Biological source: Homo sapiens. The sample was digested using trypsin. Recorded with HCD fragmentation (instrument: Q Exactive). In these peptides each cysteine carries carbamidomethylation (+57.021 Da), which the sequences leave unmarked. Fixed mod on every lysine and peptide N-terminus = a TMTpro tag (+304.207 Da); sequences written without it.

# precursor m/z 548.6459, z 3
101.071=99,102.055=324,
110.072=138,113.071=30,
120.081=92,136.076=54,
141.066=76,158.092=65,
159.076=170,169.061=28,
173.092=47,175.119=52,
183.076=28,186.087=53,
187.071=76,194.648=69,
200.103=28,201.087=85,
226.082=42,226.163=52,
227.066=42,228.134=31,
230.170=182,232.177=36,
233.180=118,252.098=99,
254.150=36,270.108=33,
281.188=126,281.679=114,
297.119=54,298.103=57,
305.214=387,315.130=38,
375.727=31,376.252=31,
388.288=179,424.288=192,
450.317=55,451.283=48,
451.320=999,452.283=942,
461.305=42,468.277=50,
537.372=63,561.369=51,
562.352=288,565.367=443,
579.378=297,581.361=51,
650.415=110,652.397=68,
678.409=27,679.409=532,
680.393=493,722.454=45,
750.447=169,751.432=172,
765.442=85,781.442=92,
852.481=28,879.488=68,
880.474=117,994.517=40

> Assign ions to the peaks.
- y1 +K, 451.32
- y1 2+, 226.16
- y2 +Q, 579.38
- y3 +A, 650.42
- y4 +N(deam), 765.44
- b1 +F, 452.28
- b2 +L, 565.37
- b3 +N, 679.41
- b4 +A, 750.45
- b5 +E, 879.49
- b6 +N(deam), 994.52
- y2-H2O, 561.37
- y2-NH3, 562.35
- y2-NH3 2+, 281.68
- a1, 424.29
- a2, 537.37
- a4, 722.45
- internal NA-CO, 158.09
- internal N(deam)A-CO, 159.08
- internal AE-CO, 173.09
- internal AE-H2O, 183.08
- internal NA, 186.09
- internal N(deam)A, 187.07
- internal AQ, 200.10
- internal AE, 201.09
- internal LN, 228.13
- internal NAE-H2O, 297.12
- internal NAE, 315.13
- immonium Q, 101.07
- immonium E, 102.06
- immonium F, 120.08
- tag ion, 305.21

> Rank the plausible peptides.
FLNAEN(deam)AQK 98%

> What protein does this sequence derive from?
Ran-specific GTPase-activating protein (RANBP1, P43487), residues 142 to 150.

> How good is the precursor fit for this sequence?
The calculated m/z comes out at 548.6465, for an error of -1.0 ppm.

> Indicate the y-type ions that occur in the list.
y1, y2, y3 and y4.

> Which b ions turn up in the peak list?
b1, b2, b3, b4, b5 and b6.